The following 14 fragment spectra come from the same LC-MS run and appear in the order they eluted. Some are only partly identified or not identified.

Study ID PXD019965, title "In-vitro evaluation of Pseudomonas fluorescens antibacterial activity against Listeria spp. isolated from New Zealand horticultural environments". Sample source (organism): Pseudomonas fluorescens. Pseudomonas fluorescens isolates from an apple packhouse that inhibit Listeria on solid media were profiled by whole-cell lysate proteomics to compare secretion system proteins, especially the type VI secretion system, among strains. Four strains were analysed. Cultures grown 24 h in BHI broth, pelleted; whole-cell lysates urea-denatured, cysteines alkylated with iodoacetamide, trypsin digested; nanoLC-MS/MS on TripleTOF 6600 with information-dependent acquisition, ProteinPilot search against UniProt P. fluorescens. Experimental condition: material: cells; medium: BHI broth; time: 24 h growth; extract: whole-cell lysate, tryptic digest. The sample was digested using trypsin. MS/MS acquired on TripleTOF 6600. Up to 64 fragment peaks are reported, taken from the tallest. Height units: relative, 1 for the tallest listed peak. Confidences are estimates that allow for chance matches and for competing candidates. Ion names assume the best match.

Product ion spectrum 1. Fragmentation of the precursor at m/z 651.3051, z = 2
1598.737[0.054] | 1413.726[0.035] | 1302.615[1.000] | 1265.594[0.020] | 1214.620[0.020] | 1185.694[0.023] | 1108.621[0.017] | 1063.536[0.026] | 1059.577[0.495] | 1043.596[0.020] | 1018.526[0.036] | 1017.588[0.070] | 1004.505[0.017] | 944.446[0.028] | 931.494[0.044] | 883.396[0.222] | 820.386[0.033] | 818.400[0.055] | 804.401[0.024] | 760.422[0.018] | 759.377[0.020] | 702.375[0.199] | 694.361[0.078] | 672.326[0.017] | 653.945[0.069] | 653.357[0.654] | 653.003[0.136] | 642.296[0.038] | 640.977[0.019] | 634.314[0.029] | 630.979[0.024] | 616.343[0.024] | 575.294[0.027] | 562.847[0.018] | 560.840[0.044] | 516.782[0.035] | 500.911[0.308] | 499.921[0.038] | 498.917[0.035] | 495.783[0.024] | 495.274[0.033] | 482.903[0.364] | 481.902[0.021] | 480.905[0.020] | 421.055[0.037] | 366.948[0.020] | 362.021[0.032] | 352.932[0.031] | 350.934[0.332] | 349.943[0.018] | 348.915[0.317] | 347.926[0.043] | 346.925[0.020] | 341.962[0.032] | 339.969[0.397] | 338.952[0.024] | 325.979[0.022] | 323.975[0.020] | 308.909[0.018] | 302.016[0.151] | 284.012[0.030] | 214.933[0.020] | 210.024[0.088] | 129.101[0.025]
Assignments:
y4 575.29
y8-NH3 944.45
precursor-H2O(2+) 642.30
Sequence: NPEGLTDDERR
Match probability: 60%
Other contenders: something unlisted - 40%

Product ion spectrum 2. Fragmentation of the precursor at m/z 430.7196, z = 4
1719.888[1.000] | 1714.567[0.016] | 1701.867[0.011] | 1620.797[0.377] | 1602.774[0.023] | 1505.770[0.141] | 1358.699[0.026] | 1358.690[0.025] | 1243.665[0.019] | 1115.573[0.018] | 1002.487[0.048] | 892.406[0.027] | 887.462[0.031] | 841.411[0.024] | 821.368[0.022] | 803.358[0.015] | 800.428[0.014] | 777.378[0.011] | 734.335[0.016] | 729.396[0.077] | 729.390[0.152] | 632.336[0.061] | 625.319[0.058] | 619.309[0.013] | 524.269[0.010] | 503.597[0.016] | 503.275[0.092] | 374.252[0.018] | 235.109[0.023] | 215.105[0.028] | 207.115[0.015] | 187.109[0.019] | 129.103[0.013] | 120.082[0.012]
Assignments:
y3 +KAR 374.25
y5 +EE 632.34
y6 +P 729.39
y7 +A 800.43
y8 +S 887.46
y9 +D 1002.49
y10 +I 1115.57
y11 +K 1243.67
y12 +D 1358.69
y13 +F 1505.77
y14 +D 1620.80
b2 +VD 215.11
y14-H2O 1602.77
a2 187.11
imm(F) 120.08
Sequence: VDFDKIDSAPEEKAR
Match probability: 99%
Other contenders: none
Modifications: none
Elemental formula: C74H118N20O27
Precursor error: +1.0 ppm
Cleavages seen: 11 of 14
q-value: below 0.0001
Residues the ladder does not order: K13-R15

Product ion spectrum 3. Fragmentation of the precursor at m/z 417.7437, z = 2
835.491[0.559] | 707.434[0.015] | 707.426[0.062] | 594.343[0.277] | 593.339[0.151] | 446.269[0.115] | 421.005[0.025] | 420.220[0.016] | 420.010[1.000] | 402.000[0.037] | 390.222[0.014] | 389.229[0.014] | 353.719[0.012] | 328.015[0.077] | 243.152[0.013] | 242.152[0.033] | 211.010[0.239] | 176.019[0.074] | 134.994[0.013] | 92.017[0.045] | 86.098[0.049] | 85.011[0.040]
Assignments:
y4 446.27
y5 +F 593.34
y6(2+) +L 353.72
y7(2+) +A 389.23
b3 +GAL 242.15
imm(L/I) 86.10
b3 M+1 243.15
Sequence: GALFGLTR
Match probability: 90%
Other contenders: none
Modifications: none
Elemental formula: C38H63N11O10
Precursor error: -3.7 ppm
Cleavages seen: 4 of 7
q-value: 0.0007
Residues the ladder does not order: G5-R8

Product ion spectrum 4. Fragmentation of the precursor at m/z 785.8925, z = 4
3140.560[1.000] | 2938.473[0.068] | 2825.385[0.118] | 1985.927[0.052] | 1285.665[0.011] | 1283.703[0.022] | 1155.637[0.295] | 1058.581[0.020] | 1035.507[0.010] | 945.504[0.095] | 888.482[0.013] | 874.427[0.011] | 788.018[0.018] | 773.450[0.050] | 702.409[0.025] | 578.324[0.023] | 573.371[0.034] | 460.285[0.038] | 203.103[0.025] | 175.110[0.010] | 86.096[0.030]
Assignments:
y4 460.29
y5 +I 573.37
y6 +E 702.41
y7 +A 773.45
y8 +D 888.48
y9 +G 945.50
y10 +L 1058.58
y11 +P 1155.64
y11(2+) 578.32
y13 +GA 1283.70
y25(3+) 874.43
y27 +GF 2825.39
y28 +I 2938.47
b2 +TT 203.10
b19 1985.93
a2 175.11
precursor 3140.56
imm(L/I) 86.10
Sequence: TTIGFGSPNKQGKEDC(cam)HGAPLGDAEIALTR
Match probability: 90%
Other contenders: none
Modifications: carbamidomethylation on C16
Elemental formula: C133H214N40O46S
Precursor error: +1.7 ppm
Cleavages seen: 12 of 29
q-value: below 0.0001
Residues the ladder does not order: G4-F5, G6-H17, G18-A19, A27-R30

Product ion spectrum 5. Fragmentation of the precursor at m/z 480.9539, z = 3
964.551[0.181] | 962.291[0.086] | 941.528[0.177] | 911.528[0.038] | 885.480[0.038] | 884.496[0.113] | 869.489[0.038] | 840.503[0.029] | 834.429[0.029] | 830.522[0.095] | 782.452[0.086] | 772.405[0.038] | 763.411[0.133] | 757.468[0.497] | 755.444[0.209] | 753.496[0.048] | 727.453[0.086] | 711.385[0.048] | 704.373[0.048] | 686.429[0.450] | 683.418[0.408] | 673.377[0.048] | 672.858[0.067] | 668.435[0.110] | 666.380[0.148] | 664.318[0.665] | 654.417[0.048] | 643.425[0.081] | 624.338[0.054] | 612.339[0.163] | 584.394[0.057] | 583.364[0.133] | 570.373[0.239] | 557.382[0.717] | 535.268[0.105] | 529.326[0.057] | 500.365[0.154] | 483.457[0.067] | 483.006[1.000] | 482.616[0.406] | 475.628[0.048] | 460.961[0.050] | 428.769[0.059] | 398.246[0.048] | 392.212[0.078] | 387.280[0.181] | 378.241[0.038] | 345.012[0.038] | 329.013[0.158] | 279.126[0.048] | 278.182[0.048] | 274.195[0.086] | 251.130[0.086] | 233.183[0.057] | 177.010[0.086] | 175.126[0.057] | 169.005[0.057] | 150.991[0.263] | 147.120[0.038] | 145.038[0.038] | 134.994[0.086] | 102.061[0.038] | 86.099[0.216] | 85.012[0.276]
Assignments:
y2 +VR 274.20
y3 +L 387.28
y4 +L 500.37
y5 +G 557.38
y6 +E 686.43
y7 +A 757.47
b5 583.36
b7 +TA 755.44
b8 +E 884.50
b9 +G 941.53
y8-H2O 840.50
a7 727.45
imm(L/I) 86.10
Sequence: ALRELTAEGLLVR
Match probability: 90%
Other contenders: none
Modifications: none
Elemental formula: C63H113N19O19
Precursor error: -4.3 ppm
Cleavages seen: 7 of 12
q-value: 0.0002
Residues the ladder does not order: A1-L5, V12-R13

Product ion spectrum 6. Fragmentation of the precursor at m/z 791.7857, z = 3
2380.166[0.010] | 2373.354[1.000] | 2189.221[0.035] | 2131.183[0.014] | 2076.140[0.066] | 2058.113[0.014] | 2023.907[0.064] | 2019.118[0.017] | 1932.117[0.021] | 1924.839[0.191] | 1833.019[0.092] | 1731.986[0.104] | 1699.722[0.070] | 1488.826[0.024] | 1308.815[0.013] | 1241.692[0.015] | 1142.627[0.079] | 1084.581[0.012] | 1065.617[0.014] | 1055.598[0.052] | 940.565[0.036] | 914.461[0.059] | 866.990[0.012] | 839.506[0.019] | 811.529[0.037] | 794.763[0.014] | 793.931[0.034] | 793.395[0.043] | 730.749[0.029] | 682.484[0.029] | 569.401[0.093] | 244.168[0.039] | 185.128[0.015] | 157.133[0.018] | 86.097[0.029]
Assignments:
y2 +PK 244.17
y12 1308.82
y16 1731.99
y17 +T 1833.02
y18 +V 1932.12
y19 +S 2019.12
y20 +G 2076.14
y21 +L 2189.22
b2 +AL 185.13
b21(2+) 1065.62
y20-H2O 2058.11
a2 157.13
precursor 2373.35
imm(L/I) 86.10
Sequence: ALLGSVTPNPDKRPIALSIGEPK
Match probability: 90%
Other contenders: none
Modifications: none
Elemental formula: C106H181N29O32
Precursor error: -3.1 ppm
Cleavages seen: 8 of 22
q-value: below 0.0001
Residues the ladder does not order: A1-L2, P8-D11, K12-E21, P22-K23
Likely interfering peptide: TTLNQAHC(cam)EAC(cam)RADAPQVSDEELPVLLK, charge 4, m/z 792.14; its peaks: y5 569.40, y6 682.48, y7 811.53, y9 1055.60, y10 1142.63, b15 1699.72, b17 1924.84, b18 2023.91

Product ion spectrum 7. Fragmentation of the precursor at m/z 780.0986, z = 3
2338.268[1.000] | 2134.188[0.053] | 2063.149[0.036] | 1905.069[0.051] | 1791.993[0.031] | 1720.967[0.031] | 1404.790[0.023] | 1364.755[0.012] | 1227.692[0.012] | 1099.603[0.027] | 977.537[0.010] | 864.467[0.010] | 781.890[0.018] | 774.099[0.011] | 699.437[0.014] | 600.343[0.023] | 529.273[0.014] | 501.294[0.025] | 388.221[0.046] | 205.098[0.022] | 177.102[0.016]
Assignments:
y4 388.22
y5 +L 501.29
y7 +VV 699.44
y11 1099.60
y12 +K 1227.69
y13 +H 1364.76
y17 1720.97
y18 +A 1791.99
y19 +L 1905.07
y21 +GT 2063.15
y22 +A 2134.19
b2 +GF 205.10
b6-H2O 529.27
a2 177.10
precursor-H2O(3+) 774.10
precursor 2338.27
Sequence: GFAGTLASGIVHKGDEVVVLPSGK
Match probability: 90%
Other contenders: none
Modifications: none
Elemental formula: C105H172N28O32
Precursor error: +2.0 ppm
Cleavages seen: 11 of 23
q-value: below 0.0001
Residues the ladder does not order: G1-F2, G4-T5, S8-V11, G14-V17, P21-K24

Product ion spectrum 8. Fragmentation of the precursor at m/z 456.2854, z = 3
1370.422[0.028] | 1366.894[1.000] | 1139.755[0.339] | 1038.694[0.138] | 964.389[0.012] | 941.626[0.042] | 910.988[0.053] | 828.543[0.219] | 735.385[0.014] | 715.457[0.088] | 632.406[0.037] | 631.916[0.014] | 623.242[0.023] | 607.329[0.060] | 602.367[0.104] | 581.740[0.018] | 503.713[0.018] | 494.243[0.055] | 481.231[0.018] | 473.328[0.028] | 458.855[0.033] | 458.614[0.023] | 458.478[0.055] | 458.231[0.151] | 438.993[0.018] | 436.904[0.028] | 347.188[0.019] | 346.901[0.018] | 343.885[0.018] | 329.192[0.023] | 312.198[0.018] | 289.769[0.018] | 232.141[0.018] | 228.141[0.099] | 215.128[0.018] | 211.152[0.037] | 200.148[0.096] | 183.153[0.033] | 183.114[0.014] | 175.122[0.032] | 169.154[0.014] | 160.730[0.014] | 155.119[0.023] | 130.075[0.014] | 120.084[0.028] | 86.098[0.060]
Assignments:
y1 +R 175.12
y4 +GLK 473.33
y5 +E 602.37
y6 +L 715.46
y7 +L 828.54
y8 +I 941.63
y9(3+) +P 346.90
b2 +NI 228.14
imm(L/I) 86.10
Sequence: NITPILLEGLKR
Match probability: 85%
Other contenders: NITPILIEGLKR - 15%
Leucine and isoleucine cannot be told apart here.
Modifications: none
Elemental formula: C62H111N17O17
Precursor error: -0.0 ppm
Cleavages seen: 8 of 11
Residues the ladder does not order: N1-I2, G9-K11

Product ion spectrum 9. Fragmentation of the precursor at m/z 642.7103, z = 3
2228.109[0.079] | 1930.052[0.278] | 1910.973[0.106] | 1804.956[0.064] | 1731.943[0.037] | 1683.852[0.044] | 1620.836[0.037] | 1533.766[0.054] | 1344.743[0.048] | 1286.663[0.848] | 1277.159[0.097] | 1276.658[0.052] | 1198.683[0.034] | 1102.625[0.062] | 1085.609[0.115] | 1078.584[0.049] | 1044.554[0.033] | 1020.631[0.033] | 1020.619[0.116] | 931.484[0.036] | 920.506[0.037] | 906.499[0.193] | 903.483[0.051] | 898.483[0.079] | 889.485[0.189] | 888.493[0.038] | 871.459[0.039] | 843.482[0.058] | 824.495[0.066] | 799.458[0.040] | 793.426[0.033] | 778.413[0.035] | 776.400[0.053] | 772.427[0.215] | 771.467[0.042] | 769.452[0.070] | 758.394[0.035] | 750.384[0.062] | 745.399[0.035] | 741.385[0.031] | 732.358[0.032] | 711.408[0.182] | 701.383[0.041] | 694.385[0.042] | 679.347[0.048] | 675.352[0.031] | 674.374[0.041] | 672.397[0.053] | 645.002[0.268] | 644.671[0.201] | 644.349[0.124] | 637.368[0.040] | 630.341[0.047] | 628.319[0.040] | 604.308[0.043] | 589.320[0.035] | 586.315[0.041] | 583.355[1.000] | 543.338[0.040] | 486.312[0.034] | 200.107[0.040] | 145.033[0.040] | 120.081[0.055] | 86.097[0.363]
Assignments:
y4 486.31
y5 +P 583.36
y6 +Q 711.41
y7 +L 824.50
y9 +PV 1020.62
b7 793.43
b8 +I 906.50
b10 +PV 1102.63
b12(2+) +LQ 672.40
b14(2+) +PP 769.45
y6-NH3 694.39
b6-H2O 674.37
b6-NH3 675.35
b7-NH3 776.40
b8-H2O 888.49
b8-NH3 889.49
b10-NH3 1085.61
b11-NH3 1198.68
imm(L/I) 86.10
Sequence: QLALEHTIPVLQPPTLR
Match probability: 90%
Other contenders: none
Modifications: none
Elemental formula: C88H148N24O24
Precursor error: -0.4 ppm
Cleavages seen: 7 of 16
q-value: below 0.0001
Residues the ladder does not order: Q1-T7, P9-V10, T15-R17

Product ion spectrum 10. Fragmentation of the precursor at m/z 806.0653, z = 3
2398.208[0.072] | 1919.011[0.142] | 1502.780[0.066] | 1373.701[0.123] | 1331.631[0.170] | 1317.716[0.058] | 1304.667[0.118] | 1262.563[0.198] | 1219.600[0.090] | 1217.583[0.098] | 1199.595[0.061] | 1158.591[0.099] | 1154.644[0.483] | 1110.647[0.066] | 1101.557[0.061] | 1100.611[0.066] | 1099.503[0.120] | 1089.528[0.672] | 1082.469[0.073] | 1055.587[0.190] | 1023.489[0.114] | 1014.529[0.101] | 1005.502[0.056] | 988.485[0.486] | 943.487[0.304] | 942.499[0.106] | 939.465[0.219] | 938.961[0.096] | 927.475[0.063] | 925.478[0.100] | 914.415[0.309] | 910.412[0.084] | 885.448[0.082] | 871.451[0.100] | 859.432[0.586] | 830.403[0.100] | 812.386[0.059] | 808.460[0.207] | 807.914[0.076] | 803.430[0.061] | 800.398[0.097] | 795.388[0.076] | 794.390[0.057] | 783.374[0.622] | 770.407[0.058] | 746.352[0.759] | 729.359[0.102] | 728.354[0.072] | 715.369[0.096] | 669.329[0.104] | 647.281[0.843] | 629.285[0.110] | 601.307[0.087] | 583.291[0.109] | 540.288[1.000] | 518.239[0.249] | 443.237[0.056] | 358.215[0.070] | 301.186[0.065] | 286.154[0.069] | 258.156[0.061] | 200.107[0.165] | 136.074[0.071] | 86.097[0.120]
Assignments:
y3 +PGK 301.19
y4 +G 358.22
y5 +C(cam) 518.24
y6 +E 647.28
y7 +V 746.35
y8 +L 859.43
y9 +E 988.49
y10 +T 1089.53
y12 +GA 1217.58
y13 +N 1331.63
b2 +WV 286.15
b5 +ESV 601.31
b6 +Q 729.36
b7 +T 830.40
b8 +L 943.49
b9 +A 1014.53
b11 +AN 1199.60
b5-H2O 583.29
b7-H2O 812.39
b8-H2O 925.48
a2 258.16
precursor-NH3(3+) 800.40
imm(L/I) 86.10
Sequence: WVESVQTLAANGATELVEC(cam)GPGK
Match probability: 99%
Other contenders: none
Modifications: carbamidomethylation on C19
Elemental formula: C104H166N28O36S
Precursor error: +0.0 ppm
Cleavages seen: 16 of 22
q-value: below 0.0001
Residues the ladder does not order: W1-V2, E3-V5, G12-A13, P21-K23

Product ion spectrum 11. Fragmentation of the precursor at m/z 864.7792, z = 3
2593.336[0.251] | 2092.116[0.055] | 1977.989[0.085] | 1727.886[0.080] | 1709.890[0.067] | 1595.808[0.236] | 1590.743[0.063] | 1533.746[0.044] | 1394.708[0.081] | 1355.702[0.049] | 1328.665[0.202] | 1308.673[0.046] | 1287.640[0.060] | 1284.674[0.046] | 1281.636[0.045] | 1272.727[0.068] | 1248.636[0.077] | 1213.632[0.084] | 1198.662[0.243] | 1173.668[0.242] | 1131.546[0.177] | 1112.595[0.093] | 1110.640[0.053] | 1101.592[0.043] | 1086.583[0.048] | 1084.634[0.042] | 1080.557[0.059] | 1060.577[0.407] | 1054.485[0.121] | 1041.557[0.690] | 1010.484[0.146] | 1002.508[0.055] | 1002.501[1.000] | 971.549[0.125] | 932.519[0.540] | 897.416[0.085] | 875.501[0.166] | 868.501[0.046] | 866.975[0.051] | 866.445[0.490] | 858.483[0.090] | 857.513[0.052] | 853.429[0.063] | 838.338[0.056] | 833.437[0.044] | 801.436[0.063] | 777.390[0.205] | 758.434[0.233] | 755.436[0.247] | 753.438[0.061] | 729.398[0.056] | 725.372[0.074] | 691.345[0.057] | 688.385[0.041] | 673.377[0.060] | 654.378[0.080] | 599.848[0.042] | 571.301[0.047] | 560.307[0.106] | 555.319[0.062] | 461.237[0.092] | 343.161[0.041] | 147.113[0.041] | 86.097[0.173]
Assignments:
y1 +K 147.11
y7 758.43
y10 +PEG 1041.56
y11 +A 1112.60
y12 +T 1213.63
y13 +A 1284.67
b8 897.42
b9 +I 1010.48
b12 +GQI 1308.67
b15-H2O 1533.75
imm(L/I) 86.10
Sequence: EAGEQPWVIGQIATAPEGAAQVELK
Match probability: 90%
Other contenders: none
Modifications: none
Elemental formula: C115H182N30O38
Precursor error: -2.8 ppm
Cleavages seen: 8 of 24
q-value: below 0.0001
Residues the ladder does not order: E1-V8, G10-I12, P16-G18, A19-L24

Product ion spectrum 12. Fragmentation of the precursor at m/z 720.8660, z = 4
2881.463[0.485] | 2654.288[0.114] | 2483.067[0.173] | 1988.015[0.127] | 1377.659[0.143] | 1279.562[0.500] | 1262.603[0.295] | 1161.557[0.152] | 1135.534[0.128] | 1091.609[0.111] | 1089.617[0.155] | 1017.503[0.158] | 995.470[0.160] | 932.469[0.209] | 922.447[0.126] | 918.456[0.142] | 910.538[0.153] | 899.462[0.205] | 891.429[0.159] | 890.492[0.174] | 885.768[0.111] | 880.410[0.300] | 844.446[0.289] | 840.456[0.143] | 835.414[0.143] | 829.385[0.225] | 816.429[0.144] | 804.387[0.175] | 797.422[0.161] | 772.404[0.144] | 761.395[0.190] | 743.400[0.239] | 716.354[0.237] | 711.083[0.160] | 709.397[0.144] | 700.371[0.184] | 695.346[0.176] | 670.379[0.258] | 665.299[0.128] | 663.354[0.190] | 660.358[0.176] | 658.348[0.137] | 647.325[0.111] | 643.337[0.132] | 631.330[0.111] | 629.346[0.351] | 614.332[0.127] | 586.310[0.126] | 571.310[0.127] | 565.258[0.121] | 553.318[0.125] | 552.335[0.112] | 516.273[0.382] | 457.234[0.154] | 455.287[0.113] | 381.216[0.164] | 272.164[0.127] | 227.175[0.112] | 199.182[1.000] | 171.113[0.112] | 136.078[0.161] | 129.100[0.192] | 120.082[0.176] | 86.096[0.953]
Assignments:
y4 516.27
y5 +I 629.35
y6 +N 743.40
y7 +T 844.45
y9 +C(cam)M 1135.53
y11 +GS 1279.56
y24 2654.29
b2 +LL 227.18
a2 199.18
precursor-H2O(4+) 716.35
internal-IDEV 457.23
imm(L/I) 86.10
imm(F) 120.08
Sequence: LLSSVAGEKIDEVFIGSC(cam)MTNIGHFR
Match probability: 90%
Other contenders: none
Modifications: carbamidomethylation on C18
Elemental formula: C126H202N34O39S2
Precursor error: +1.4 ppm
Cleavages seen: 7 of 25
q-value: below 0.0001
Residues the ladder does not order: S3-I15, G16-S17, C18-M19, G23-R26

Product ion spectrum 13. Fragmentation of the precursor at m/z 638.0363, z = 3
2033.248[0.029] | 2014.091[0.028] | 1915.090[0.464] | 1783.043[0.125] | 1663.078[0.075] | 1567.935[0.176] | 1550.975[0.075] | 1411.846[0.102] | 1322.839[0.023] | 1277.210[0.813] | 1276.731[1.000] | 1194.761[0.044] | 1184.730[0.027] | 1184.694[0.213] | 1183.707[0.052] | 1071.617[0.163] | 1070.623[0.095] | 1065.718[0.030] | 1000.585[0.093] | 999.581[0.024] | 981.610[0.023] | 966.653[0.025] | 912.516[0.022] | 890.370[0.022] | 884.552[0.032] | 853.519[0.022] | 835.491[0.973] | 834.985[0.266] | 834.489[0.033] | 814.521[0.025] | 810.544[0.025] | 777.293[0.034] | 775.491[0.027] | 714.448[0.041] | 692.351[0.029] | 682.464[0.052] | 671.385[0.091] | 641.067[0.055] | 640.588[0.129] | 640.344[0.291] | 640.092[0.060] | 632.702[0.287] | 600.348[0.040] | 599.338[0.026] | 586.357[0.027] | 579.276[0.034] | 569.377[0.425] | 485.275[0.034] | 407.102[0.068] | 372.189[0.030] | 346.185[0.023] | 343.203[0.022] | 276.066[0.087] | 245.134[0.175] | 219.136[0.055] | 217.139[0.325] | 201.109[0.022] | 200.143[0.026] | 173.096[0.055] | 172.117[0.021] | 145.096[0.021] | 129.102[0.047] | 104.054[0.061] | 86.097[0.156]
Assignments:
y6 586.36
y7 +K 714.45
y9 +AV 884.55
y10 +D 999.58
y11 +A 1070.62
y12 +L 1183.71
y17(2+) 834.49
b2 +ML 245.13
b3 +T 346.19
b17(2+) 834.99
y1-H2O 129.10
a2 217.14
imm(L/I) 86.10
imm(M) 104.05
Sequence: MLTGVNILADAVKATLGPK
Match probability: 90%
Other contenders: none
Modifications: none
Elemental formula: C85H150N22O25S
Precursor error: +0.4 ppm
Cleavages seen: 9 of 18
Residues the ladder does not order: M1-L2, G4-I7, A11-V12, A14-G17, P18-K19
Likely interfering peptide: C(cam)DMIAEGIIGAVKEVGVKIPVVVR, charge 4, m/z 638.86; its peaks: b2 276.07, y5 569.38, y6 682.46, b7 777.29, y9 966.65, y10 1065.72, y11 1194.76, y20 2033.25

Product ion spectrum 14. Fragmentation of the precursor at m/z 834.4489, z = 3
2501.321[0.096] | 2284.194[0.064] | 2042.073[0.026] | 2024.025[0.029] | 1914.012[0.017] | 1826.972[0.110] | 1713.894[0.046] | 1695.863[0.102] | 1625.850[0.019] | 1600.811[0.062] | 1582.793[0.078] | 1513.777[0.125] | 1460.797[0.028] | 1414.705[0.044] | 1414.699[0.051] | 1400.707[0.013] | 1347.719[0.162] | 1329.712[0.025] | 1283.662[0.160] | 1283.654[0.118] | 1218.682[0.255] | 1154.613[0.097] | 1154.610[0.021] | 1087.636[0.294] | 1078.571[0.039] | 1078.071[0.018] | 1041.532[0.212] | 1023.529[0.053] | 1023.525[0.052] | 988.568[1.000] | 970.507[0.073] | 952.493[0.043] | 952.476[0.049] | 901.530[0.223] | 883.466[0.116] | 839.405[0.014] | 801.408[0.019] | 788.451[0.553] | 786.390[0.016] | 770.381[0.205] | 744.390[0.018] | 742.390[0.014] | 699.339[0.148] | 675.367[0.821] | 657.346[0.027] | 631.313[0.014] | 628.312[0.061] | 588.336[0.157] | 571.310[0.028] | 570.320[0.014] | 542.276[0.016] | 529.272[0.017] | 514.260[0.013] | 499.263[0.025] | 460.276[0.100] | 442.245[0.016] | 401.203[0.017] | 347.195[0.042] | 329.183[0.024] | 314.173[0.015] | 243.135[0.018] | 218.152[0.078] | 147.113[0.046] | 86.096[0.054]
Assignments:
y1 +K 147.11
y2 +A 218.15
y3 +E 347.20
y4 +L 460.28
y5 +Q 588.34
y6 +S 675.37
y7 +L 788.45
y8 +L 901.53
y9 +S 988.57
y10 +V 1087.64
y11 +M 1218.68
y12 +E 1347.72
y13 +L 1460.80
b6 499.26
b7 +E 628.31
b8 +A 699.34
b9 +A 770.38
b10 +L 883.47
b11 +S 970.51
b12 +A 1041.53
b13 +L 1154.61
b14 +E 1283.66
b15 +M 1414.70
b16 +V 1513.78
b17 +S 1600.81
b18 +L 1713.89
b19 +L 1826.97
b20 +S 1914.01
b21 +Q 2042.07
b22(2+) +L 1078.07
b23 +E 2284.19
y3-H2O 329.18
y5-H2O 570.32
y5-NH3 571.31
y6-H2O 657.35
y12-H2O 1329.71
b11-H2O 952.49
b12-H2O 1023.53
b17-H2O 1582.79
b18-H2O 1695.86
b21-H2O 2024.03
a9 742.39
precursor 2501.32
internal-LE 243.14
internal-ALE 314.17
internal-SALE 401.20
imm(L/I) 86.10
b22(2+) M+1 1078.57
Sequence: AGNKGAEAALSALEMVSLLSQLEAK
Match probability: 99%
Other contenders: none
Modifications: none
Elemental formula: C107H185N29O37S
Precursor error: +1.7 ppm
Cleavages seen: 19 of 24
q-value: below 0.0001
Residues the ladder does not order: A1-A6